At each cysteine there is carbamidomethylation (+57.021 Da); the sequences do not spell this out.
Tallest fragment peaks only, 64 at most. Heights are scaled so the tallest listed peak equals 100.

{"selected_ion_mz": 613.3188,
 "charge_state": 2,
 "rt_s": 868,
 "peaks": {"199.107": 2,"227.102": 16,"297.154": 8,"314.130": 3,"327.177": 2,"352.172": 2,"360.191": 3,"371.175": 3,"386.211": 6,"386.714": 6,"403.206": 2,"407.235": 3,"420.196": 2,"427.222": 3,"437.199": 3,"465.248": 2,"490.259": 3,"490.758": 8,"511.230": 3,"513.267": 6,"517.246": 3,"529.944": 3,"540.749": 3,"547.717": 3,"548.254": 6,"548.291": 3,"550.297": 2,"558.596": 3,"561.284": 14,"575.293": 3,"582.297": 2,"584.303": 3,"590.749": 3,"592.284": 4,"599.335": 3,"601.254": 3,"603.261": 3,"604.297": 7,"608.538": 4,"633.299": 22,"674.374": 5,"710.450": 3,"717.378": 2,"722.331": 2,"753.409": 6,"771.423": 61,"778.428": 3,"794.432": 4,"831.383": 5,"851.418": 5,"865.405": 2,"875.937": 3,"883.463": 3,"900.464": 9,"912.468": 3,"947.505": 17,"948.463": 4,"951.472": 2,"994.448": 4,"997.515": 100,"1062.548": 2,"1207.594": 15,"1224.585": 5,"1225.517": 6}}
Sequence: DLPEPISPETK
Estimated confidence: 0.99
Mods: none | Monoisotopic mass: 1224.6238 Da | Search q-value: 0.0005 | Taxon: Saccharomyces cerevisiae | Observed mass: 1224.623 Da | Stretches of unproven order: D1-L2, S7-K11
Fragment ions:
  561.284 y5
  674.374 y6
  771.423 y7
  386.211 y7^2
  900.464 y8
  997.515 y9
  753.409 y7-H2O
  490.259 y9-H2O^2
  437.199 b4-H2O
  199.107 int. PE-CO
  227.102 int. PE
  314.130 int. SPE

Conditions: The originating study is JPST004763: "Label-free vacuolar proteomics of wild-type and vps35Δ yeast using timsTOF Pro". The biological source of the sample is Saccharomyces cerevisiae. Isolated vacuoles digested with the iST kit; label-free DDA-PASEF on a timsTOF Pro; searched against UniProt yeast with PEAKS Studio X at 1% FDR. Experimental condition: strain: BY4741; material: isolated vacuoles; genotype: vps35 deletion; time: stationary phase. Enzyme: trypsin. Spectra were acquired on timsTOF Pro.